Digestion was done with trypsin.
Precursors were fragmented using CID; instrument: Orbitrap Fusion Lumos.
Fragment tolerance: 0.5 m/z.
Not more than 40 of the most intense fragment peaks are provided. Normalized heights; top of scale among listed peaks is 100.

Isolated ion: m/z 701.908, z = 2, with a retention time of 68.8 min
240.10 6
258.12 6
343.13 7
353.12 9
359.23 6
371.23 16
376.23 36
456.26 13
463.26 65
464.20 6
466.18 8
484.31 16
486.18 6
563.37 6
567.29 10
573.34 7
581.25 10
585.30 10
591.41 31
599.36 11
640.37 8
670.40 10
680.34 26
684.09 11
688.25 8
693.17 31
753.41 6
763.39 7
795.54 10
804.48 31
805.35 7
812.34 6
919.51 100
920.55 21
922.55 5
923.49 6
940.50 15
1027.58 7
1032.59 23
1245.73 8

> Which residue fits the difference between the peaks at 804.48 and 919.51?
Delta = 115.03; match: aspartate (D) (residue mass 115.03).

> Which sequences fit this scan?
IGSLIDVNQSK[TMT6plex]
Estimated confidence: 99%

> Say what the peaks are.
376.23 -> y1, 463.26 -> y2, 591.41 -> y3, 804.48 -> y5, 919.51 -> y6, 1032.59 -> y7, 258.12 -> b3, 371.23 -> b4, 484.31 -> b5, 599.36 -> b6, 812.34 -> b8, 940.50 -> b9, 1027.58 -> b10, 359.23 -> y1-NH3, 240.10 -> b3-H2O, 353.12 -> b4-H2O, 466.18 -> b5-H2O, 581.25 -> b6-H2O, 680.34 -> b7-H2O, 795.54 -> b8-NH3, 922.55 -> b9-H2O, 923.49 -> b9-NH3, 343.13 -> a4, 670.40 -> a7, 693.17 -> p-H2O++, 464.20 -> y2 isotope, 805.35 -> y5 isotope, 920.55 -> y6 isotope

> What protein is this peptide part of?
Protein mago nashi homolog 2 (MAGOHB, Q96A72), residues 106 to 116; number of other genes with the same peptide: 1.

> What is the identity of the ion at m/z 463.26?
m/z: 463.26 | Ion: y2 | Description: the last 2 residues (SK), charge 1+

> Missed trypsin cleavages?
Count: 0.